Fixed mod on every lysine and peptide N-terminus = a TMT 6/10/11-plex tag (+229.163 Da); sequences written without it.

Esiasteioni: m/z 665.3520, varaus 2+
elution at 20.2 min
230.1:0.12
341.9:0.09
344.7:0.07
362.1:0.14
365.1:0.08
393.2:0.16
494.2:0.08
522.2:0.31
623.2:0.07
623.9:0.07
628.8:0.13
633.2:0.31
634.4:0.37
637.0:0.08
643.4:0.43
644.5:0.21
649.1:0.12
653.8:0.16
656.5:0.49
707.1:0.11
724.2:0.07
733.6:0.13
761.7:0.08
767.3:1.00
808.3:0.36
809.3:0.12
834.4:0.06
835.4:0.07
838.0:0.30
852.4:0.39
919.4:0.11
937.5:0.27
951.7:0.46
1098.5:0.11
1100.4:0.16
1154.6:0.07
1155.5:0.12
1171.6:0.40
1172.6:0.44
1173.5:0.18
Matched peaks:
- y7, 808.3
- y8 +E, 937.5
- b1 +Y, 393.2
- b2 +E, 522.2
- b3 +T, 623.2
- b4 +T, 724.2
- b5 +Q, 852.4
- b7 +VF, 1098.5
- b8 +G, 1155.5
- y3-17, 362.1
- y8-18, 919.4
- b5-18, 834.4
- b5-17, 835.4
- a1, 365.1
- a2, 494.2
- precursor-18^2+, 656.5
- y7 13C, 809.3
Peptide: YETTQVFGR (99%)
Precursor error: -2.5 ppm
Backbone bonds with an ion: 7 of 8
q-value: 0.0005
Source protein: Histone acetyltransferase KAT2B (KAT2B, Q92831)
Residues: 301-309
Species: Homo sapiens
Residues the ladder does not order: V6-F7

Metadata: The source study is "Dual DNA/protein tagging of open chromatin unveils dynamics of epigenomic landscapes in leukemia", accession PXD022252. Source organism: Homo sapiens. The sample: material: nuclear lysate; extract: streptavidin enrichment of biotin-tagged chromatin proteins. The digest was prepared with trypsin. The measurements used LTQ Orbitrap as the mass spectrometer and CID for fragmentation. MS2 resolution: low (0.5 m/z tolerance).